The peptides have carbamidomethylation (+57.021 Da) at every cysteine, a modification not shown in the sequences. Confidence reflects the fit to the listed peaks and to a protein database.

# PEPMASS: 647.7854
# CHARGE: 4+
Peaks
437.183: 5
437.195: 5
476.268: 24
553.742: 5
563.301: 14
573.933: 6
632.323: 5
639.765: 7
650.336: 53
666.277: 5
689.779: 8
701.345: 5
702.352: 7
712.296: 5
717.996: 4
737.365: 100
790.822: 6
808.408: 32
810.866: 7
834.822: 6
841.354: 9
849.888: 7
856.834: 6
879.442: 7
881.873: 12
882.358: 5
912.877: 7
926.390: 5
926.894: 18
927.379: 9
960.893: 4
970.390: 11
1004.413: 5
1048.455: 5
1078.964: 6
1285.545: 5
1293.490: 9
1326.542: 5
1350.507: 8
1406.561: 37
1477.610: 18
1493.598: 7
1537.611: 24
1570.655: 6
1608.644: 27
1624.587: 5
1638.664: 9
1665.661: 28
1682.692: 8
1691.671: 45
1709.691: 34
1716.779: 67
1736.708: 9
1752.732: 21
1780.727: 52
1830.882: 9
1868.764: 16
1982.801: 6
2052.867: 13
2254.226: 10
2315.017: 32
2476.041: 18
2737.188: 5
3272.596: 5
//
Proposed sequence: LCYVALDFEQEMATAASSSSLEK with a calcium ion in place of two protons (+37.947 Da) (unlocalised) [0.90]
Fragment ions: 737.365: y7 | 650.336: y6 | 1780.727: b15 | 1691.671: b14-H2O | 1406.561: b11 | 1709.691: b14 | 2315.017: y21 | 808.408: y8 | 1608.644: b13 | 476.268: y4 | 1537.611: b12 | 1752.732: a15 | 1868.764: y17 | 563.301: y5 | 2052.867: y19 | 879.442: y9 | 849.888: y16-NH3++ | 702.352: b6-H2O | 437.183: b3 | 632.323: y6-H2O

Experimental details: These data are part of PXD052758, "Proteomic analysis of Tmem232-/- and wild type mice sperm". Sample: Mus musculus. Sample conditions: material: sperm from caudal epididymis; time: 8 weeks old; multiplexed genotypes: Tmem232 knockout and wild type. Proteolysis: trypsin. The mass spectrometer was timsTOF Pro. These are deconvoluted peaks, so an ion of higher charge, the precursor included, can appear at its 1+ m/z.